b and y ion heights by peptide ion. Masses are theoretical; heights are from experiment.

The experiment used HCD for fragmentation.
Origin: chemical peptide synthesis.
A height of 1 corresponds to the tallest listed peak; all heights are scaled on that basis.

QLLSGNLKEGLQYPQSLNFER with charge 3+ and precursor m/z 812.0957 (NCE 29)
- pk 175.119 0.05 "y1"
- pk 226.119 0.06 "y3^2+"
- pk 242.150 0.18 "b2"
- pk 304.162 0.02 "y2"
- pk 355.234 0.09 "b3"
- pk 451.230 0.03 "y3"
- pk 495.754 0.36 "y8^2+"
- pk 565.273 0.07 "y4"
- pk 577.285 0.08 "y9^2+"
- pk 678.357 0.05 "y5"
- pk 726.414 0.02 "b7"
- pk 765.389 0.22 "y6"
- pk 854.936 0.04 "y14^2+"
- pk 893.448 0.12 "y7"
- pk 911.478 0.03 "y15^2+"
- pk 968.500 0.02 "y16^2+"
- pk 990.500 1.00 "y8"
- pk 997.010 0.06 "y17^2+"
- pk 1040.526 0.20 "y18^2+"
- pk 1097.069 0.22 "y19^2+"
- pk 1153.564 0.24 "y9"
- pk 1281.622 0.08 "y10"
- pk 1444.779 0.02 "b13"
- pk 1451.728 0.06 "y12"
- pk 1580.770 0.05 "y13"

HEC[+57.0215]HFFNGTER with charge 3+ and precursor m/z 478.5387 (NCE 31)
- pk 175.119 0.24 "y1"
- pk 267.109 0.14 "b2"
- pk 282.603 0.55 "b4^2+"
- pk 304.162 0.05 "y2"
- pk 356.137 0.41 "b5^2+"
- pk 362.175 0.01 "y6^2+"
- pk 405.209 0.06 "y3"
- pk 427.139 0.17 "b3"
- pk 429.671 0.09 "b6^2+"
- pk 435.709 0.02 "y7^2+"
- pk 462.231 0.41 "y4"
- pk 486.693 0.08 "b7^2+"
- pk 504.238 0.10 "y8^2+"
- pk 515.203 0.04 "b8^2+"
- pk 564.198 1.00 "b4"
- pk 576.274 0.98 "y5"
- pk 584.254 0.06 "y9^2+"
- pk 648.775 0.04 "y10^2+"
- pk 711.267 0.13 "b5"
- pk 723.342 0.91 "y6"
- pk 870.410 0.23 "y7"
- pk 1007.469 0.02 "y8"

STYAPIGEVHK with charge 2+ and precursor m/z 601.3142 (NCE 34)
- pk 147.113 0.08 "y1"
- pk 189.087 0.14 "b2"
- pk 284.172 0.28 "y2"
- pk 352.150 0.18 "b3"
- pk 383.240 0.11 "y3"
- pk 390.224 0.28 "y7^2+"
- pk 423.187 0.09 "b4"
- pk 425.743 0.04 "y8^2+"
- pk 512.283 0.02 "y4"
- pk 569.304 0.29 "y5"
- pk 633.324 0.19 "b6"
- pk 682.388 0.12 "y6"
- pk 779.441 1.00 "y7"
- pk 850.478 0.28 "y8"
- pk 1013.541 0.12 "y9"

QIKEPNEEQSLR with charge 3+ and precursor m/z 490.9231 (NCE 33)
- pk 175.119 0.34 "y1"
- pk 242.150 0.03 "b2"
- pk 252.150 0.02 "y4^2+"
- pk 288.203 0.14 "y2"
- pk 375.235 0.63 "y3"
- pk 486.741 0.13 "y8^2+"
- pk 499.287 0.05 "b4"
- pk 503.294 1.00 "y4"
- pk 596.340 0.03 "b5"
- pk 615.310 0.17 "y10^2+"
- pk 632.336 0.57 "y5"
- pk 671.852 0.02 "y11^2+"
- pk 761.379 0.35 "y6"
- pk 875.422 0.08 "y7"
- pk 972.474 0.21 "y8"
- pk 1101.517 0.04 "y9"

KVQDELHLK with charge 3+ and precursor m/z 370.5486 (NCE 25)
- pk 147.113 0.35 "y1"
- pk 199.132 0.40 "y3^2+"
- pk 228.171 0.11 "b2"
- pk 255.674 0.71 "y4^2+"
- pk 260.197 0.58 "y2"
- pk 320.195 0.16 "y5^2+"
- pk 356.229 0.11 "b3"
- pk 377.708 0.17 "y6^2+"
- pk 397.256 1.00 "y3"
- pk 425.725 0.23 "b7^2+"
- pk 441.738 0.39 "y7^2+"
- pk 471.256 0.52 "b4"
- pk 482.267 0.13 "b8^2+"
- pk 491.272 0.83 "y8^2+"
- pk 510.340 0.53 "y4"
- pk 600.299 0.41 "b5"
- pk 639.382 0.18 "y5"
- pk 713.383 0.24 "b6"
- pk 754.409 0.87 "y6"
- pk 882.468 0.17 "y7"

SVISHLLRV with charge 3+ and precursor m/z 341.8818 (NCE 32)
- pk 187.108 0.10 "b2"
- pk 274.187 0.07 "y2"
- pk 319.211 0.70 "y5^2+"
- pk 362.727 0.50 "y6^2+"
- pk 387.271 0.37 "y3"
- pk 419.269 0.06 "y7^2+"
- pk 500.355 1.00 "y4"
- pk 637.414 0.31 "y5"
- pk 724.446 0.47 "y6"
- pk 837.531 0.02 "y7"